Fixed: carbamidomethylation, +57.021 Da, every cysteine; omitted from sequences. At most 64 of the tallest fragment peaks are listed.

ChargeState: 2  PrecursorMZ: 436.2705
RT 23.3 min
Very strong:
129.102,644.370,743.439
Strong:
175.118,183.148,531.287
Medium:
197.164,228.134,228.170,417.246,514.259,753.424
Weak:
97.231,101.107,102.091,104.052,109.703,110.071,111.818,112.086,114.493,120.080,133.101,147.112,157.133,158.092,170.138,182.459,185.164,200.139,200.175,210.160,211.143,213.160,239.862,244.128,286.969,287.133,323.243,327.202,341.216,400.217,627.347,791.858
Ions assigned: 175.118: y1+; 417.246: y3+; 531.287: y4+; 644.370: y5+; 743.439: y6+; 228.170: b2+; 158.092: y1-NH3+; 287.133: y2-NH3+; 400.217: y3-NH3+; 514.259: y4-NH3+; 627.347: y5-NH3+; 210.160: b2-H2O+; 211.143: b2-NH3+; 323.243: b3-H2O+; 101.107: a1+; 200.175: a2+; 185.164: VI-CO internal; 200.139: IN-CO internal; 213.160: VI internal; 228.134: IN internal; 327.202: VIN internal; 341.216: INL internal; 112.086: imm. R-NH3
Likeliest peptide: KVINLER, probability 0.99
PTMs: none
Elemental formula: C38H70N12O11
Calculated monoisotopic mass: 870.5287 Da
Precursor mass error: -2.6 ppm
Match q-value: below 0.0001
Protein: Ribosomal RNA small subunit methyltransferase E (Fjoh_4594, A5FB28)
Taxon: Flavobacterium johnsoniae
Precursor neutral mass: 870.526 Da
Order not shown by the fragments: L5-E6

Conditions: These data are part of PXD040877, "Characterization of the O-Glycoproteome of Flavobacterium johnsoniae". The origin of the sample is Flavobacterium johnsoniae UW101. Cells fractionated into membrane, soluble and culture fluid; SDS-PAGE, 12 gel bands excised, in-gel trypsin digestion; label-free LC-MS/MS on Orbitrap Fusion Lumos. The sample: strain: UW101; extract: SDS-PAGE gel bands, trypsin digest. Digestion protease: trypsin. Spectra from Orbitrap Fusion Lumos.